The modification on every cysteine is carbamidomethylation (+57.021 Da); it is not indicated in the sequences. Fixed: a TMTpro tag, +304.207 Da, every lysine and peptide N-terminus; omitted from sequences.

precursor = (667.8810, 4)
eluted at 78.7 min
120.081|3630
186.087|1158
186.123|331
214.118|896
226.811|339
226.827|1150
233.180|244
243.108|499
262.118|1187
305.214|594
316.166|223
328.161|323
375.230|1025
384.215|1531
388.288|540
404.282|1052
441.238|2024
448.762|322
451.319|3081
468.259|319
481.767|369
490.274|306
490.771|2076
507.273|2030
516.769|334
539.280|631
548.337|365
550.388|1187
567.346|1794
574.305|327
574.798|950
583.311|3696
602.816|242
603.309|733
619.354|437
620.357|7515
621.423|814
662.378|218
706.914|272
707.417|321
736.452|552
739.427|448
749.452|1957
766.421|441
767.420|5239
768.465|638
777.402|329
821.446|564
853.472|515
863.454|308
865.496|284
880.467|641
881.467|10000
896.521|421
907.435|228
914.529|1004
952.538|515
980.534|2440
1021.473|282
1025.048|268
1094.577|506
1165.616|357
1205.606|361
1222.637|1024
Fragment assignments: 451.319 (y1 +K) | 550.388 (y2 +V) | 621.423 (y3 +A) | 736.452 (y4 +D) | 865.496 (y5 +E) | 706.914 (y7(2+) +KD) | 821.446 (y9(2+) +ND) | 404.282 (b1 +V) | 567.346 (b2 +Y) | 914.529 (b5 +VTF) | 749.452 (b4-H2O) | 896.521 (b5-H2O) | 662.378 (int NDK) | 777.402 (int NDKD) | 120.081 (imm F) | 305.214 (whole tag) | 707.417 (y7(2+)+i)
First choice: VYVTFLNDKDEDAVK [near certain, 99%]
Mods: only the fixed ones; Share of listed intensity explained: 24%

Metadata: Proteolysis: trypsin. Instrument | Orbitrap Fusion Lumos.